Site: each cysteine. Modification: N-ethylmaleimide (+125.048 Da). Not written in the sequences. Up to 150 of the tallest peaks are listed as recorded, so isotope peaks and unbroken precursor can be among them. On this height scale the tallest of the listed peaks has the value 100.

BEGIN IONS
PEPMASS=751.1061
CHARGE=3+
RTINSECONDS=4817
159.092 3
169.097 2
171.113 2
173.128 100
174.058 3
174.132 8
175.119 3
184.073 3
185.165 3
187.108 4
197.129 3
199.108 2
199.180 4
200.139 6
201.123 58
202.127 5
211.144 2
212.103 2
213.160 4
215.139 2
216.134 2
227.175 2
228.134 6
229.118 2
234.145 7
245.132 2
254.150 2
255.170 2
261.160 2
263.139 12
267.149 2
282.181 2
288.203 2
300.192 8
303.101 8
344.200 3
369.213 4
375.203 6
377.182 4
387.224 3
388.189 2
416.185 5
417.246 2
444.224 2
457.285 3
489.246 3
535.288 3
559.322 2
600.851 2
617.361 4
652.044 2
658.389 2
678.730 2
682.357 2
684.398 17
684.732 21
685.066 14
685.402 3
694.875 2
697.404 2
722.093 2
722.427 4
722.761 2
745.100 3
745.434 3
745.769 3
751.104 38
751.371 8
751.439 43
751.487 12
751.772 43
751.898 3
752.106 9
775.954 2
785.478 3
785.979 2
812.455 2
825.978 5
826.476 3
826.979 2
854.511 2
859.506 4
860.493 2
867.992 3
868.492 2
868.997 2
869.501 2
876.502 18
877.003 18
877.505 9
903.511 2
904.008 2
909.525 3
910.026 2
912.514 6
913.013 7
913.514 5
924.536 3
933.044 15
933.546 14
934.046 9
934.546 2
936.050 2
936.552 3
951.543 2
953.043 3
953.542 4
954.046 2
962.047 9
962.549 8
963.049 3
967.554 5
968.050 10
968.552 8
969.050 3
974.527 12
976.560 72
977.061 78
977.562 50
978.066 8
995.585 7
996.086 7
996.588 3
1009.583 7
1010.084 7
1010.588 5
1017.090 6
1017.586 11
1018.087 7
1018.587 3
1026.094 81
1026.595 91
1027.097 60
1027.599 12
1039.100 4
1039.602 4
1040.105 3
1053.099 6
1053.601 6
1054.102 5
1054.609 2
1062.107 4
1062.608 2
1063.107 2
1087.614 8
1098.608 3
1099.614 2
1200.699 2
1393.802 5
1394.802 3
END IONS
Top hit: SIVSLTTRPVVFLRFPGFSK
ID confidence: 99%
Calculated mass: 2250.2889 Da; Mass error: +3.4 ppm; Share of listed intensity explained: 78%; Bond coverage: 14 of 19; Source protein: Vitellogenin-2 (vit-2, P05690); Protein's organism: Caenorhabditis elegans
Ion assignments: 169.097: int VS-H2O, 173.128: a2+, 174.132: a2+ 13C, 185.165: int IV-CO, 187.108: int VS, 197.129: int PV, 201.123: b2+, 202.127: b2+ 13C, 213.160: int IV, 215.139: int LT, 216.134: y2-H2O+, 234.145: y2+, 261.160: int FL, 282.181: b3-H2O+, 300.192: b3+, 369.213: b4-H2O+, 387.224: b4+, 535.288: y5+, 682.357: y6+, 684.398: b7-H2O+, 685.402: b7-H2O+ 13C, 697.404: y12++, 722.093: y19+++, 722.427: y19+++ 13C, 722.761: y19+++ 13C2, 745.100: p-H2O+++, 745.434: p-H2O+++ 13C, 745.769: p-H2O+++ 13C2, 751.104: p+++, 751.439: p+++ 13C, 751.772: p+++ 13C2, 752.106: p+++ 13C3, 785.478: b14++, 785.979: b14++ 13C, 825.978: y14++, 826.476: y14++ 13C, 826.979: y14++ 13C2, 867.992: y15-NH3++, 868.492: y15-NH3++ 13C, 868.997: y15-NH3++ 13C2, 869.501: y15-NH3++ 13C3, 876.502: y15++, 877.003: y15++ 13C, 877.505: y15++ 13C2, 924.536: y16-NH3++, 933.044: y16++, 933.546: y16++ 13C, 934.046: y16++ 13C2, 934.546: y16++ 13C3, 936.050: b17++, 936.552: b17++ 13C, 951.543: y8+, 967.554: y17-H2O++, 968.050: y17-NH3++, 968.552: y17-NH3++ 13C, 969.050: y17-NH3++ 13C2, 976.560: y17++, 977.061: y17++ 13C, 977.562: y17++ 13C2, 978.066: y17++ 13C3, 1009.583: b18++, 1010.084: b18++ 13C, 1010.588: b18++ 13C2, 1017.090: y18-H2O++, 1017.586: y18-NH3++, 1018.087: y18-NH3++ 13C, 1018.587: y18-NH3++ 13C2, 1026.094: y18++, 1026.595: y18++ 13C, 1027.097: y18++ 13C2, 1027.599: y18++ 13C3, 1053.099: b19++, 1053.601: b19++ 13C, 1054.102: b19++ 13C2, 1054.609: b19++ 13C3, 1098.608: y9+, 1099.614: y9+ 13C, 1393.802: y12+, 1394.802: y12+ 13C

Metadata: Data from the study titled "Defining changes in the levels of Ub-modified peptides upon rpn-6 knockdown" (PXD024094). The sample originates from Caenorhabditis elegans. Experimental condition: material: whole worms; genotype: wild type; time: day 5 of adulthood; extract: diGly (K-ε-GG) peptide enrichment; treatment: vector RNAi (control). Cleavage enzyme: trypsin. Fragmentation: HCD; instrument: Q Exactive HF.